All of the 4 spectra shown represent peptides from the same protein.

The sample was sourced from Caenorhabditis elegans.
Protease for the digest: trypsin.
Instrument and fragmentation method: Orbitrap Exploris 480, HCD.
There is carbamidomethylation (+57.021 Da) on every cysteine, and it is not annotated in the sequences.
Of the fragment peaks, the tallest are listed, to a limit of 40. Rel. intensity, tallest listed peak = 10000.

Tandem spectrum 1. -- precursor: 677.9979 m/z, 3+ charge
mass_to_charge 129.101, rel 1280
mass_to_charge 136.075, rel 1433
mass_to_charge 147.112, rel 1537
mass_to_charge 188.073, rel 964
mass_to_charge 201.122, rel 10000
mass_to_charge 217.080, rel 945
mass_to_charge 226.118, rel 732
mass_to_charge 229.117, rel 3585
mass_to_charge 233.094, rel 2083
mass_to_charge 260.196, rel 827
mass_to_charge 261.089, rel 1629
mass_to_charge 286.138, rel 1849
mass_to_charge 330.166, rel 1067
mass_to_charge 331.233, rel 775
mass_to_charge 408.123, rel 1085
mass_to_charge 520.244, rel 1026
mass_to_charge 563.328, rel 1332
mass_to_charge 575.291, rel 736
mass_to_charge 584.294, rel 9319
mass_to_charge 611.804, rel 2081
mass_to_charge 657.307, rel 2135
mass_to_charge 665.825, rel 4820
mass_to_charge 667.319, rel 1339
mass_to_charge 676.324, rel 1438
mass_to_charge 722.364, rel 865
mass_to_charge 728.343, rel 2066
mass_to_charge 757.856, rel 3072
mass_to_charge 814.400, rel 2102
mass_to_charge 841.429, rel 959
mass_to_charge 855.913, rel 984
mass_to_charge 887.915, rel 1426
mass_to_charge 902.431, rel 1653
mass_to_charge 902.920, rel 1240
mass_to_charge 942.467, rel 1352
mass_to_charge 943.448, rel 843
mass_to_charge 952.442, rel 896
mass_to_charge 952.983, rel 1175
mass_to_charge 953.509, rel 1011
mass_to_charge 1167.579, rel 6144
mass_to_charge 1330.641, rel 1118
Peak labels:
136.08 → immonium Y
201.12 → a2
217.08 → int. SE
226.12 → int. PQ
229.12 → b2
286.14 → b3
330.17 → int. SEI
520.24 → y5
575.29 → y11-H2O^2
584.29 → y11^2
657.31 → y6
665.83 → y12^2
722.36 → y13^2
728.34 → y7
841.43 → y8
902.43 → y17^2
942.47 → y9
1167.58 → y11
1330.64 → y12
Plausible peptides: {"DLGSSEIYPQTLAHSSNGR": "high"}

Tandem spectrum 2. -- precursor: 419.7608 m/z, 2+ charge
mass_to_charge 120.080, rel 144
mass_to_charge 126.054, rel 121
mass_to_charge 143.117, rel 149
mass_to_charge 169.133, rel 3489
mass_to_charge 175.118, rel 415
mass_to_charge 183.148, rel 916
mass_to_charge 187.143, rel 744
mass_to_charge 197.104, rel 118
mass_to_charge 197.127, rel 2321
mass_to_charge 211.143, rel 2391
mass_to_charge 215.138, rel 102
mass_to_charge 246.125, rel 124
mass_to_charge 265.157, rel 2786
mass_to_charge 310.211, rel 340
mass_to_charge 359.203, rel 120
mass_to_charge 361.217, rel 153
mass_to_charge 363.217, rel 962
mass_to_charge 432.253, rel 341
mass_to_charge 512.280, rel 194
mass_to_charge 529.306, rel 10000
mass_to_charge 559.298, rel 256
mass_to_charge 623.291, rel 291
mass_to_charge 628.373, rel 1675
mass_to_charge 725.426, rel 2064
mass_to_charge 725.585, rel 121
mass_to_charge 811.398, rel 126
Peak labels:
169.13 → int. PV-CO
175.12 → y1
183.15 → a2
197.13 → int. PV
211.14 → b2
265.16 → y5^2
310.21 → b3
361.22 → y3
363.22 → y7^2
432.25 → y4
512.28 → y5-NH3
529.31 → y5
628.37 → y6
725.43 → y7
Plausible peptides: {"IPVPASVR": "high"}

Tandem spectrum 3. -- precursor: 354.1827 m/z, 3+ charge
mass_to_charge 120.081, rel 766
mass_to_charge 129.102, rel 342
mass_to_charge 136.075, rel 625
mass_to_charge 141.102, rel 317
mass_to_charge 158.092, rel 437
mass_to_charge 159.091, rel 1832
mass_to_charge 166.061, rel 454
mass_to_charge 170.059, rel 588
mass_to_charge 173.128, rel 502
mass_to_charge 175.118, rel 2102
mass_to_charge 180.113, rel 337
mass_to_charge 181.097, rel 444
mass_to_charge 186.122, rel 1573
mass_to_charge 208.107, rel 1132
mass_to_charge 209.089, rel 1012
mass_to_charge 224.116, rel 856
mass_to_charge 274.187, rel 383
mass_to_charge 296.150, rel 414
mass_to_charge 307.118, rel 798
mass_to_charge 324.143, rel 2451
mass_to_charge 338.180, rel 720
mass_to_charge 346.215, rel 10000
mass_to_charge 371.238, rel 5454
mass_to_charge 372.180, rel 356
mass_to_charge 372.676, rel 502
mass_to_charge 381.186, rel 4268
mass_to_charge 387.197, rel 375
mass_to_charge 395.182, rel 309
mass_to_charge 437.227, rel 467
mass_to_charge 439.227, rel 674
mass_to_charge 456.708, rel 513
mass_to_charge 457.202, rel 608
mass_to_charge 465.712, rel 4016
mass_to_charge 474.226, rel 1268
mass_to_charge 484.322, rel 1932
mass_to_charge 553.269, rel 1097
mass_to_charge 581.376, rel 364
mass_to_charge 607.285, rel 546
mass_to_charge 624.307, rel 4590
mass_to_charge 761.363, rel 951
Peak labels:
136.08 → immonium Y
158.09 → y1-NH3
159.09 → immonium W
175.12 → y1
296.15 → int. WH-CO
324.14 → int. WH
338.18 → y2
372.18 → y6-H2O^2
372.68 → y6-NH3^2
381.19 → y6^2
395.18 → int. WHA
437.23 → b3
439.23 → y3
465.71 → y7-NH3^2
474.23 → y7^2
553.27 → y4
607.29 → y5-NH3
624.31 → y5
761.36 → y6
Plausible peptides: {"LWHANTYR": "high"}

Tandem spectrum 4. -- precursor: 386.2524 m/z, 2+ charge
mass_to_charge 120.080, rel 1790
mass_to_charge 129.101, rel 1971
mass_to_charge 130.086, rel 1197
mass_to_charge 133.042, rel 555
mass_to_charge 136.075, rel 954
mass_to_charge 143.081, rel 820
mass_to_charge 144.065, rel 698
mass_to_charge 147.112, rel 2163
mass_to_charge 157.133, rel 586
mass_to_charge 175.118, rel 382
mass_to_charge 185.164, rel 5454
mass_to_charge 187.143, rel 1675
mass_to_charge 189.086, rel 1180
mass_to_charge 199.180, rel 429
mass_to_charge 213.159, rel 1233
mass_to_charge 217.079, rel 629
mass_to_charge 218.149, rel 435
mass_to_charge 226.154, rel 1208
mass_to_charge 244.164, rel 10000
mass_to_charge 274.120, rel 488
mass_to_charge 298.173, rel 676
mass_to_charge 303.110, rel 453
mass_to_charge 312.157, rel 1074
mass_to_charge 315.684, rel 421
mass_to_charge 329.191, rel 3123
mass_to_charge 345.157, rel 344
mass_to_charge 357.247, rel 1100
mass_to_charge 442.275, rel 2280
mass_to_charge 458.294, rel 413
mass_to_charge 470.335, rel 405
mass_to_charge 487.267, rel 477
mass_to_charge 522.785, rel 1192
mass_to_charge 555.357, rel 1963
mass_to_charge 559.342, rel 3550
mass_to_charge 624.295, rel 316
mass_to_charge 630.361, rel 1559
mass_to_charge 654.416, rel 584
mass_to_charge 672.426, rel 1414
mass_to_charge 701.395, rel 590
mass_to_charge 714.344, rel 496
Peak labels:
129.10 → y1-H2O
130.09 → y1-NH3
147.11 → y1
185.16 → a2
213.16 → b2
226.15 → y2-H2O
244.16 → y2
357.25 → y3
458.29 → y4
559.34 → y5
654.42 → y6-H2O
672.43 → y6
Plausible peptides: {"VLTTIPK": "high"}

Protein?
Probable coatomer subunit beta' (copb-2, Q20168).

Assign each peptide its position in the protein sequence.
LWHANTYR (255-262), DLGSSEIYPQTLAHSSNGR (350-368), VLTTIPK (608-614), IPVPASVR (820-827).

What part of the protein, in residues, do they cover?
4% (42 of 1000 residues).